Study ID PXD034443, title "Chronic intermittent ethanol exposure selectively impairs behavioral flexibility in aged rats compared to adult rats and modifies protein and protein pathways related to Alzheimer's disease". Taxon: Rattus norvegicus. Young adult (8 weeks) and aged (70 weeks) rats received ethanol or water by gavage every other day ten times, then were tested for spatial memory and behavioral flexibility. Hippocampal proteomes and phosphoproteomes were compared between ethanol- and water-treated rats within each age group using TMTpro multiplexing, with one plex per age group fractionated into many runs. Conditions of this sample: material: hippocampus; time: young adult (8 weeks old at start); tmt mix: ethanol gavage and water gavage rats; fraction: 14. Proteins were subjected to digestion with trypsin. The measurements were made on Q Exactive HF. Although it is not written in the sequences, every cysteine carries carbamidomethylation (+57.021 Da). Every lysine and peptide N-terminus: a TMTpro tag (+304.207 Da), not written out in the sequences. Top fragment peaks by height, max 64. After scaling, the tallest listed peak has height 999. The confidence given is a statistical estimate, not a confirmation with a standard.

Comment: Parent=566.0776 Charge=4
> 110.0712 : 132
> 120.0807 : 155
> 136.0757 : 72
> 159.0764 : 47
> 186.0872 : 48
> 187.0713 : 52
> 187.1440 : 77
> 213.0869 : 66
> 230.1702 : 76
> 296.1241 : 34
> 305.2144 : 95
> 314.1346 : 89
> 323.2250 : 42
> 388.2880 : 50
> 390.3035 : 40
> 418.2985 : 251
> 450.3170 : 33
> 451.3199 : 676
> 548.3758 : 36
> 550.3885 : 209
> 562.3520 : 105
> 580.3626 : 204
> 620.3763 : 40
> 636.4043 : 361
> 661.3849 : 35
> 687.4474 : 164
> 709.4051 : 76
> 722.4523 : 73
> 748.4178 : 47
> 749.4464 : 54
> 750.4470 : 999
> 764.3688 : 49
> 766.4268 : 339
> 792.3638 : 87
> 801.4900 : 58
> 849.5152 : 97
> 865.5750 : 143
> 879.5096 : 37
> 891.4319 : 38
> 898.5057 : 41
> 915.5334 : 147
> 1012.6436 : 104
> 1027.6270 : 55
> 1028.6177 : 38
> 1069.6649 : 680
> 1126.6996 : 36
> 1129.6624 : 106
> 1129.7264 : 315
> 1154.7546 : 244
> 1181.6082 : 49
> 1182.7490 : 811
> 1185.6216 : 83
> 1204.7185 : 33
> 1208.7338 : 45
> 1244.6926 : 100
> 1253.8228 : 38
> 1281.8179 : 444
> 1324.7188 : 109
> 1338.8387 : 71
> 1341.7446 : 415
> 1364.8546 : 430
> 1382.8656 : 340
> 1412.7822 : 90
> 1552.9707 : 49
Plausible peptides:
1) IFANVAPDTINNHVK | 0.99
Mods: only the fixed ones; Monoisotopic mass: 2260.2825 Da; Intensity explained: 45%; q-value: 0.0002; Taxon: Rattus norvegicus; Observed mass: 2260.281 Da
Peak annotations:
750.45  b4
451.32  y1
1341.74  y9
636.40  b3
418.30  b1
550.39  y2
687.45  y3
120.08  Imm-F
915.53  y5
110.07  Imm-H
1324.72  y9-17
1129.66  y7
1244.69  y8
849.52  b5
305.21  cleaved tag
1412.78  y10
314.13  int(PDT)
722.45  a4
213.09  int(PD)
801.49  y4
186.09  int(AN)
898.51  y5-17
390.30  a1
1028.62  y6
296.12  int(PDT-18)